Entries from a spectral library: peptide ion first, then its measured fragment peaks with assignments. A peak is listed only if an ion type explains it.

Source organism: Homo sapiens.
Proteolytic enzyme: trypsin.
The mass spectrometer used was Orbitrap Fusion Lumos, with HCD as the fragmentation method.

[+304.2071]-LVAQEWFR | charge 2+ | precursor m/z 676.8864
120.0808 18 Imm-F
159.0916 38 Imm-W
175.1187 59 y_1
305.1605 17 y_2-NH3
305.2145 29 whole tag
390.3047 20 a_1
418.2987 59 b_1
491.2402 19 y_3-NH3
508.2669 51 y_3
517.3668 42 b_2
588.4039 17 b_3
716.4615 24 b_4
836.4042 26 y_6
845.5049 100 b_5
935.4717 53 y_7
1031.5848 17 b_6
Certainty: 0.99